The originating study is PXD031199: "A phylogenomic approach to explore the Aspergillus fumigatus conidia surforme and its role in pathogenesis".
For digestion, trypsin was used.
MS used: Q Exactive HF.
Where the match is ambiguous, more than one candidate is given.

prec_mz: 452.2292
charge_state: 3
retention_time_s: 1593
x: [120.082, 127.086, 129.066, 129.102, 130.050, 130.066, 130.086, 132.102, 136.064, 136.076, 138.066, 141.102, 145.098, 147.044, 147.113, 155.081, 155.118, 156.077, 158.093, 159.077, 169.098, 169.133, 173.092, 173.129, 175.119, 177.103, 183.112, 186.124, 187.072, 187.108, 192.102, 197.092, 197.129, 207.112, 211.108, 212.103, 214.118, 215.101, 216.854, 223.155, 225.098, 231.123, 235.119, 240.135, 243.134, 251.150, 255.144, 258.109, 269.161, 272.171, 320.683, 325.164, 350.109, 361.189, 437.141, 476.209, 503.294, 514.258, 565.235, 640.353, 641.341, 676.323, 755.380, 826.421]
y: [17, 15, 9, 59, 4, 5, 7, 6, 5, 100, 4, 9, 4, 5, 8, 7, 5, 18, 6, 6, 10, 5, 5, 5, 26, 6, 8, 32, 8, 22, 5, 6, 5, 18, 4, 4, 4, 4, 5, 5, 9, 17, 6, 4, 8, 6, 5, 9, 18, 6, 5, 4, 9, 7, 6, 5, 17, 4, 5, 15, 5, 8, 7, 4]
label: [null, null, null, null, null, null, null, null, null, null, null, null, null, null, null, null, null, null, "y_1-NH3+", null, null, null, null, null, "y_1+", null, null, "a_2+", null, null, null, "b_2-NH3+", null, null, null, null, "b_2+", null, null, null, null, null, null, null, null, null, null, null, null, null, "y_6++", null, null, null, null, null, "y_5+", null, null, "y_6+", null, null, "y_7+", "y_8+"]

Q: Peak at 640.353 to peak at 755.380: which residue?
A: The gap is 115.027, which matches aspartate (D), residue mass 115.027.

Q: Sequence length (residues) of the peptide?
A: It contains 13 residues.

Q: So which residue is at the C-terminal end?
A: Arginine, i.e. R.

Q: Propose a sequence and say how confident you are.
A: NVDVTADHGTVAR
Chance of being right: 99%

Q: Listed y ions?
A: y1, y5, y6, y7 and y8.

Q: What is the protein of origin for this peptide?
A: Probable beta-glucosidase L (bglL, Q4WGT3, Aspergillus fumigatus), residues 337 to 349; number of other genes with the same peptide: 1.

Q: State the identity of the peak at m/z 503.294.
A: The m/z 503.294 peak is y_5+, meaning the last 5 residues (GTVAR), charge 1+.

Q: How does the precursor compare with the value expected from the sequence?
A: Referenced to the computed m/z of 452.2285, the error is +1.5 ppm.